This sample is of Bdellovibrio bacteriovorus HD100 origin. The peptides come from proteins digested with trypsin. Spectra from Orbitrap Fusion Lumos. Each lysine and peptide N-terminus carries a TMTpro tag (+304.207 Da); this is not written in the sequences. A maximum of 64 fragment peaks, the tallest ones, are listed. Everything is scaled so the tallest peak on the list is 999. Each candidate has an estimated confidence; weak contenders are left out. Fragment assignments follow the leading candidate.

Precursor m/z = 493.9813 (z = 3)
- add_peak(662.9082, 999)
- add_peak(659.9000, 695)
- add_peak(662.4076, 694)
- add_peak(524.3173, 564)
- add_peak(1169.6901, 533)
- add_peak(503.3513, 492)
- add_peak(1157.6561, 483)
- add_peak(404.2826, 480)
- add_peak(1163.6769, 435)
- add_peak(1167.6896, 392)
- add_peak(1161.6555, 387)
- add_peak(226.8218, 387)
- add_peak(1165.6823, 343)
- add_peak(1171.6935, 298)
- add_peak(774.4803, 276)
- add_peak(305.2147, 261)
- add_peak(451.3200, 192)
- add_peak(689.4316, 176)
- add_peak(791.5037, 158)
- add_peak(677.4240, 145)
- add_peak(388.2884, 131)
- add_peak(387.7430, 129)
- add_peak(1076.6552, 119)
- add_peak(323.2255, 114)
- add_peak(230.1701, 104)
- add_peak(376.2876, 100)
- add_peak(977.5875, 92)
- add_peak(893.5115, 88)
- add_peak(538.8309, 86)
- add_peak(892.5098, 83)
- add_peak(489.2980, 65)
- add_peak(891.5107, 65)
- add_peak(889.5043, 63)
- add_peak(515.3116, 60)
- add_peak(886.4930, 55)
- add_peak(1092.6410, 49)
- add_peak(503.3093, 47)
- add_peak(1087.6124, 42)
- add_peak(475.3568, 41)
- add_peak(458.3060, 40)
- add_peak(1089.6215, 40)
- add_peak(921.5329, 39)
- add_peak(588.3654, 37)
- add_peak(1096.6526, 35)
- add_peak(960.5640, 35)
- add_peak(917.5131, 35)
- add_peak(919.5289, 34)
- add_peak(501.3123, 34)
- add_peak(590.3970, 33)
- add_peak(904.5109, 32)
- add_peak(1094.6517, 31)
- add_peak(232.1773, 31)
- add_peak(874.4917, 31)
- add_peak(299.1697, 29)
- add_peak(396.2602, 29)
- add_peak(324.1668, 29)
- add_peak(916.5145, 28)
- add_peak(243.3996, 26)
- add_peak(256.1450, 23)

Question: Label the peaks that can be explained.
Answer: 451.3200 -> y1 | 791.5037 -> y4 | 396.2602 -> y4²⁺ | 977.5875 -> y5 | 489.2980 -> y5²⁺ | 1076.6552 -> y6 | 538.8309 -> y6²⁺ | 404.2826 -> b1 | 503.3513 -> b2 | 689.4316 -> b3 | 515.3116 -> b6²⁺ | 590.3970 -> y2-NH3 | 677.4240 -> y3-NH3 | 774.4803 -> y4-NH3 | 387.7430 -> y4-NH3²⁺ | 960.5640 -> y5-NH3 | 376.2876 -> a1 | 475.3568 -> a2 | 305.2147 -> intact tag

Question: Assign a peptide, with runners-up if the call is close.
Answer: {"VVWPSRK": "good"}

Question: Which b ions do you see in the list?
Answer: b1, b2, b3 and b6.